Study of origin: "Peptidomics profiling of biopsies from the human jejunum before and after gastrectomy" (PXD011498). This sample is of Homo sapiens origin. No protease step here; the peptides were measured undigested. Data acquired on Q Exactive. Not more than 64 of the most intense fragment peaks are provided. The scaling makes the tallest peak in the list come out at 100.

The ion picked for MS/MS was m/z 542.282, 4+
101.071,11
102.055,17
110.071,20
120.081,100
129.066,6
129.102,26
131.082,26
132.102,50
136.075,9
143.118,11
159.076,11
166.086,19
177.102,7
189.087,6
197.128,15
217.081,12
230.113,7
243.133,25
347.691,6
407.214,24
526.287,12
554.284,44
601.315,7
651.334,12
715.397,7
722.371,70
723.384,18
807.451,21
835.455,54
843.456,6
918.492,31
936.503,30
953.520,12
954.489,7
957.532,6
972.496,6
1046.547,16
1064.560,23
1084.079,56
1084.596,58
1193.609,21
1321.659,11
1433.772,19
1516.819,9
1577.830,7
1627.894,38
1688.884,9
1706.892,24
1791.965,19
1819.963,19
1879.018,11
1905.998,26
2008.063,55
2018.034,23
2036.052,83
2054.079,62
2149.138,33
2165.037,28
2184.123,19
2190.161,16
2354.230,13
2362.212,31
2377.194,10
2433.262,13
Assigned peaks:
mz,ion
132.102,y1
1905.998,b20
243.133,y2-H2O
1706.892,y17
1819.963,y18
102.055,imm E
1688.884,y17-H2O
1577.830,y16
189.087,b2
Peptide call: TSSAIETSAVLSEVSIGATTEI 90%
PTMs: none
Elemental formula: C91H156N22O38
Matched intensity: 12%
Bonds covered: 6 of 21
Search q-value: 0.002
Protein's organism: Homo sapiens
Order not fixed by the main ion series: T1-S2, S3-A4, T7-T20